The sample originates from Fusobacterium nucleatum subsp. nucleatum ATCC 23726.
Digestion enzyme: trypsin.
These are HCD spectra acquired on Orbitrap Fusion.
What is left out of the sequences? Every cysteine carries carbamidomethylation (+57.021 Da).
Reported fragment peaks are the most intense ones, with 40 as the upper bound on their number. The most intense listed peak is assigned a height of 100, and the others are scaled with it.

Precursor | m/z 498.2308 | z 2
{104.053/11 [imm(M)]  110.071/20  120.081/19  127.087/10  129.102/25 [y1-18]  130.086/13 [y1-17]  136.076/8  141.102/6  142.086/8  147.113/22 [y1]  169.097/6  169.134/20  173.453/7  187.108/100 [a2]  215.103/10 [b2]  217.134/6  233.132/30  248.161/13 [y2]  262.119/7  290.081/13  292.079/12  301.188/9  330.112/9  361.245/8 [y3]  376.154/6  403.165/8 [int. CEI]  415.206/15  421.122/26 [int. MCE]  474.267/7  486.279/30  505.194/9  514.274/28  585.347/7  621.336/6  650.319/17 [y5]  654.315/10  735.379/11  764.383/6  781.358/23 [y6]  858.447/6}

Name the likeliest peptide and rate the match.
{"DVMCEITK": "99%"}

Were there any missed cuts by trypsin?
Zero.

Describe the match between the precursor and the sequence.
The computed m/z is 498.2305; the error is therefore +0.7 ppm.

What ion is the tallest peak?
Identity of m/z 187.108: a2 - the first 2 residues (DV), charge 1+, minus CO.